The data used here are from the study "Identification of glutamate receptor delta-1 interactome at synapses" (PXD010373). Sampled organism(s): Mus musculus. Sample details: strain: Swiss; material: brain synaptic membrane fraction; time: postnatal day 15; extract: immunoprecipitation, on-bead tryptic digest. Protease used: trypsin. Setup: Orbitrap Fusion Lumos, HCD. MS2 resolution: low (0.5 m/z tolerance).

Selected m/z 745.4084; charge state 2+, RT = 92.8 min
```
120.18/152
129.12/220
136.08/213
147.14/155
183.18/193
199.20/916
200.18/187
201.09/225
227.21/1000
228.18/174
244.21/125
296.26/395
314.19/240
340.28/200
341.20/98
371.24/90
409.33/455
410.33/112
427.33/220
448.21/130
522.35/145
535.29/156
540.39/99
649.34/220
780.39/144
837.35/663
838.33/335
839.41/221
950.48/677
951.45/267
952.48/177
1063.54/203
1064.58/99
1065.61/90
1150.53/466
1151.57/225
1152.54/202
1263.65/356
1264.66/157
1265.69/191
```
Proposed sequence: LLLSILGMNSWDK
Probability: 99%
Monoisotopic mass: 1488.8010 Da | Mass error: +0.8 ppm | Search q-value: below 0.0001 | Protein: Ral GTPase-activating protein subunit alpha-1 (Ralgapa1, Q6GYP7) | Position in protein: 1766-1778 | Taxon: Mus musculus | Precursor neutral mass: 1488.802 Da
Matched peaks: {"129.12": "y1-H2O+", "147.14": "y1+", "199.20": "a2+", "227.21": "b2+", "244.21": "y2-H2O+", "340.28": "b3+", "409.33": "b4-H2O+", "410.33": "b4-H2O+ 13C", "427.33": "b4+", "448.21": "y3+", "522.35": "b5-H2O+", "535.29": "y4+", "540.39": "b5+", "649.34": "y5+", "780.39": "y6+", "837.35": "y7+", "838.33": "y7+ 13C", "950.48": "y8+", "951.45": "y8+ 13C", "1063.54": "y9+", "1064.58": "y9+ 13C", "1150.53": "y10+", "1151.57": "y10+ 13C", "1263.65": "y11+", "1264.66": "y11+ 13C"}